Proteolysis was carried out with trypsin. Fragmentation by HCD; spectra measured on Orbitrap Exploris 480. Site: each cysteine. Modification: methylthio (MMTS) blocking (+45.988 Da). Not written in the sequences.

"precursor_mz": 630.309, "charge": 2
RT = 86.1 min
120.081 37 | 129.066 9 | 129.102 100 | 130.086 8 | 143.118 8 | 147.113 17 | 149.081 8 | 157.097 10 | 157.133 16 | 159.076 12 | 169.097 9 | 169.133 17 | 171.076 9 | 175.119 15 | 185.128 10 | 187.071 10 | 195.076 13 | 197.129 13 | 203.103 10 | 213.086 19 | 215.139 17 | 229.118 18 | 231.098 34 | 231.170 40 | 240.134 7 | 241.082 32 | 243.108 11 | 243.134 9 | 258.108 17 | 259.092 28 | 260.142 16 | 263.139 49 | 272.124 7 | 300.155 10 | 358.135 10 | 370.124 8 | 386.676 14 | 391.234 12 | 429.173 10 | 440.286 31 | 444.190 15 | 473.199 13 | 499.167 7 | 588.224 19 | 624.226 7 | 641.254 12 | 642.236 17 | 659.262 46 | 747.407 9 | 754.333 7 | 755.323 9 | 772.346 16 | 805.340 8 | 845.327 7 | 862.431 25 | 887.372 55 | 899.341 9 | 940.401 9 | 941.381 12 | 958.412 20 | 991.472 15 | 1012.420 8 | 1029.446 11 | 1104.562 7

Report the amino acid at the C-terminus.
Valine (V)

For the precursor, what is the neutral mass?
A neutral mass of 1258.603 Da follows from (m/z − 1.00728) × 2.

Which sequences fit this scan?
- TENQDAIDAAIV (confidence 99%)

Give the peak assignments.
mz,ion
231.170,y2
231.098,b2
473.199,b4
588.224,b5
659.262,b6
772.346,b7
887.372,b8
958.412,b9
1029.446,b10
213.086,b2-H2O
641.254,b6-H2O
642.236,b6-NH3
754.333,b7-H2O
755.323,b7-NH3
940.401,b9-H2O
941.381,b9-NH3
1012.420,b10-NH3
203.103,a2
258.108,internal-DAA
300.155,internal-DAI
358.135,internal-NQD
429.173,internal-NQDA

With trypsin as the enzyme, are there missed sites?
It has none.